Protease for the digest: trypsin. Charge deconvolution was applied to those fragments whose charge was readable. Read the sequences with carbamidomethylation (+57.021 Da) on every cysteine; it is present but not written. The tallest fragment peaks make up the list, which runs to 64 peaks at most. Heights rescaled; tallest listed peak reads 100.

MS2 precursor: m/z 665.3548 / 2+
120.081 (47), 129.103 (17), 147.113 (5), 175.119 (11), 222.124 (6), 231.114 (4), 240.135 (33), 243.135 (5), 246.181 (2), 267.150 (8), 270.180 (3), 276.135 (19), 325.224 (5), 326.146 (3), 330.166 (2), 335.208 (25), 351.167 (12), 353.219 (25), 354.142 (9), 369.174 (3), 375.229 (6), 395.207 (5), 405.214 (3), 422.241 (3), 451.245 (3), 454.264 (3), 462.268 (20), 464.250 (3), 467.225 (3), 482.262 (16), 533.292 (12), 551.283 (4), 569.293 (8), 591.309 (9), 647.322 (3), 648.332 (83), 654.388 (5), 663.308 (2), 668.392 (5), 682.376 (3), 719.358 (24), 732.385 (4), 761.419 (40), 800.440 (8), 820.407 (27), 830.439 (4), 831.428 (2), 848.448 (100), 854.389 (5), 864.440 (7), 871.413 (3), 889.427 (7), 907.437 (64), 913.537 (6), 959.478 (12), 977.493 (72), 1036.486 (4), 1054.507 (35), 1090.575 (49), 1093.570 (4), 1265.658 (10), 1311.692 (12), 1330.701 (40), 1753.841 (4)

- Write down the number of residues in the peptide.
  Residue count: 12.

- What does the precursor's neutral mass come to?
  A neutral mass of 1328.695 Da follows from (m/z − 1.00728) × 2.

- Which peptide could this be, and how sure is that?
  (pyro)-QKLESLGESSLR (prob. 99%)

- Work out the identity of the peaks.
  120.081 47 n/a
129.103 17 n/a
147.113 5 n/a
175.119 11 y1
222.124 6 b2-18
231.114 4 n/a
240.135 33 b2
243.135 5 internal LE
246.181 2 n/a
267.150 8 n/a
270.180 3 n/a
276.135 19 n/a
325.224 5 a3
326.146 3 n/a
330.166 2 internal LES
335.208 25 b3-18
351.167 12 n/a
353.219 25 b3
354.142 9 n/a
369.174 3 n/a
375.229 6 n/a
395.207 5 n/a
405.214 3 n/a
422.241 3 n/a
451.245 3 n/a
454.264 3 a4
462.268 20 y4
464.250 3 b4-18
467.225 3 n/a
482.262 16 b4
533.292 12 n/a
551.283 4 b5-18
569.293 8 b5
591.309 9 y5
647.322 3 n/a
648.332 83 y6
654.388 5 n/a
663.308 2 n/a
668.392 5 n/a
682.376 3 b6
719.358 24 n/a
732.385 4 n/a
761.419 40 y7
800.440 8 n/a
820.407 27 n/a
830.439 4 y8-18
831.428 2 y8-17
848.448 100 y8
854.389 5 n/a
864.440 7 n/a
871.413 3 n/a
889.427 7 n/a
907.437 64 n/a
913.537 6 n/a
959.478 12 y9-18
977.493 72 y9
1036.486 4 n/a
1054.507 35 n/a
1090.575 49 y10
1093.570 4 n/a
1265.658 10 n/a
1311.692 12 n/a
1330.701 40 n/a
1753.841 4 n/a

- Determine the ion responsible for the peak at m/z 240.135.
  m/z 240.135 is labelled b2, which refers to the first 2 residues (QK), charge 1+.

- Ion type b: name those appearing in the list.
  b2, b3, b4, b5 and b6.

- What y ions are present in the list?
  y1, y4, y5, y6, y7, y8, y9 and y10.